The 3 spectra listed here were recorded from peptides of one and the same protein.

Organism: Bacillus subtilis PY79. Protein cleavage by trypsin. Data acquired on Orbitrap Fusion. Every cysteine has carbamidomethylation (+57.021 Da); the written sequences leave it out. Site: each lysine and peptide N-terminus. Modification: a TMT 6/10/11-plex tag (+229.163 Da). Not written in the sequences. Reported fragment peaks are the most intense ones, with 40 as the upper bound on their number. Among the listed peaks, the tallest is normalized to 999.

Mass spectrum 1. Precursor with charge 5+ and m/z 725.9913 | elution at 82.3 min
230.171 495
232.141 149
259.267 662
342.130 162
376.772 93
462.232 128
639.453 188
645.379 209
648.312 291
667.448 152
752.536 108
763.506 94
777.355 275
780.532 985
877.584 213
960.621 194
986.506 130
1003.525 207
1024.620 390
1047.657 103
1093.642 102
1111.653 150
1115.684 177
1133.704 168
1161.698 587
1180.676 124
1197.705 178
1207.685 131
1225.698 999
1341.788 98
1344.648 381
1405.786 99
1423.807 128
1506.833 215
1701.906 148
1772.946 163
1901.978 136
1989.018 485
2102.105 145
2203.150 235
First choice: RPAILPM[Oxidation]SNPTTLSEAKPEDLIEWTEGR (99%)
Annotated peaks:
- whole tag, 230.171
- y2, 232.141
- internal-PED, 342.130
- y4, 462.232
- a4, 639.453
- internal-SEAK, 645.379
- y5, 648.312
- b4, 667.448
- a5, 752.536
- b5-NH3, 763.506
- y6, 777.355
- b5, 780.532
- b6, 877.584
- b7-CH4SO, 960.621
- y8-NH3, 986.506
- y8, 1003.525
- b7, 1024.620
- b8-CH4SO, 1047.657
- b8-H2O, 1093.642
- b8, 1111.653
- b9-CH4SO, 1161.698
- a9, 1197.705
- b9-H2O, 1207.685
- b9, 1225.698
- y11, 1344.648
- b11-H2O, 1405.786
- b11, 1423.807
- b12-H2O, 1506.833
- y12, 1701.906
- y13, 1772.946
- y14, 1901.978
- y15, 1989.018
- y16, 2102.105
- y17, 2203.150

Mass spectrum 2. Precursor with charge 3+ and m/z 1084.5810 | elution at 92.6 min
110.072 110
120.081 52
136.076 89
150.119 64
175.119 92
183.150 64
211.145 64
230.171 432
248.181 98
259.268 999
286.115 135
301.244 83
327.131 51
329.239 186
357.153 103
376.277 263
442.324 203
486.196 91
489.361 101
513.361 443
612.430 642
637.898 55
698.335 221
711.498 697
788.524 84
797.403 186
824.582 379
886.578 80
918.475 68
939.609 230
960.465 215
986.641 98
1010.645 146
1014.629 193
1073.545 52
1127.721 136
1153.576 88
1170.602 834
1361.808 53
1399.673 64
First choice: VLAVVLDAGTNQESLLNDPLYVGNQHSR (99%)
Annotated peaks:
- imm. H, 110.072
- imm. Y, 136.076
- y1, 175.119
- internal-PL-CO, 183.150
- internal-PL, 211.145
- whole tag, 230.171
- a1, 301.244
- internal-NDP, 327.131
- b1, 329.239
- b2, 442.324
- b3, 513.361
- b4, 612.430
- y6, 698.335
- b5, 711.498
- y7, 797.403
- b6, 824.582
- b7, 939.609
- y8, 960.465
- b8, 1010.645
- y9, 1073.545
- y10-NH3, 1153.576
- y10, 1170.602
- y12, 1399.673

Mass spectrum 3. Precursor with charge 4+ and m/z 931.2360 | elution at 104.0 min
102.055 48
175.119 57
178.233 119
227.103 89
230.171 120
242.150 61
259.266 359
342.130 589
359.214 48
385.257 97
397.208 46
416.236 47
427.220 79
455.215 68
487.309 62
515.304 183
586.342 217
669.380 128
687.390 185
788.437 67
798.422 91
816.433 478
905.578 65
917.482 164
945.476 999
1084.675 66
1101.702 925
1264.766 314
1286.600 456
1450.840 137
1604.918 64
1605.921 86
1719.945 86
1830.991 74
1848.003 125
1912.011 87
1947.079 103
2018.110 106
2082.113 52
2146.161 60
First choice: EGVATEEPEDIIQAVQDAM[Oxidation]WYPVYKPIR (99%)
Annotated peaks:
- imm. E, 102.055
- y1, 175.119
- internal-EP, 227.103
- whole tag, 230.171
- internal-IQ, 242.150
- internal-PED, 342.130
- b1, 359.214
- y3, 385.257
- b2, 416.236
- internal-PEDI, 455.215
- a3, 487.309
- b3, 515.304
- b4, 586.342
- b5-H2O, 669.380
- b5, 687.390
- a6, 788.437
- b6-H2O, 798.422
- b6, 816.433
- y5, 905.578
- a7, 917.482
- b7, 945.476
- y7-NH3, 1084.675
- y7, 1101.702
- y8, 1264.766
- b10, 1286.600
- y9, 1450.840
- y11-CH4SO, 1604.918
- y11-CH4SO 13C, 1605.921
- y12-CH4SO, 1719.945
- y13-CH4SO, 1848.003
- y13, 1912.011
- y14-CH4SO, 1947.079
- y15-CH4SO, 2018.110
- y15, 2082.113
- y16-CH4SO, 2146.161

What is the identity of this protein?
NAD-dependent malic enzyme 3 (malS, O34389).

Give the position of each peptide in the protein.
VLAVVLDAGTNQESLLNDPLYVGNQHSR (193-220), RPAILPMSNPTTLSEAKPEDLIEWTEGR (415-442), EGVATEEPEDIIQAVQDAMWYPVYKPIR (537-564).

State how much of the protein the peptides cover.
84 of 566 residues, which is 15%.